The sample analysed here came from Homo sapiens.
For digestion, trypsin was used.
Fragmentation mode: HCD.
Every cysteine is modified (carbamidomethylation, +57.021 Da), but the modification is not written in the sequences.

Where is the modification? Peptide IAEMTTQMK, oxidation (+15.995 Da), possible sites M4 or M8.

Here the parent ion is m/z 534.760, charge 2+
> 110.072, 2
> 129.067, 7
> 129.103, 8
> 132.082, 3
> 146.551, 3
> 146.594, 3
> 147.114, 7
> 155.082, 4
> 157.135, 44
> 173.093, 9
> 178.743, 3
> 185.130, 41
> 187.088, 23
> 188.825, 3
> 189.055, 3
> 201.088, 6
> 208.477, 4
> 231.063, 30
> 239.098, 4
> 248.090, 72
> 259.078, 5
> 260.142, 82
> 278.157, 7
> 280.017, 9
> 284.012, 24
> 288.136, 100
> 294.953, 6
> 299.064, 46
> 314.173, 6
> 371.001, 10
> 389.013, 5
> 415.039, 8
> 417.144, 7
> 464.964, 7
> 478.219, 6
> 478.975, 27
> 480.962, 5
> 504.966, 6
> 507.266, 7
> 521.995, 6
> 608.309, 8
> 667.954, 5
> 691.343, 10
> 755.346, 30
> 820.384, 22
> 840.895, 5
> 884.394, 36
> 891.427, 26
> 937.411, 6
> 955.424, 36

It is on M4, making the peptide IAEM(ox)TTQMK. Putting the modification on M4 matches y2 at 278.157, y4 at 507.266 and y5 at 608.309; putting it on M8 does not.

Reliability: 0.99
Marked peaks: y1-H2O (129.103); y1 (147.114); a2 (157.135); b2 (185.130); y2 (278.157); b3 (314.173); y8^2 (478.219); y4 (507.266); y5 (608.309); y6 (755.346); y7 (884.394); y8-CH4SO (891.427); y8-H2O (937.411); y8 (955.424)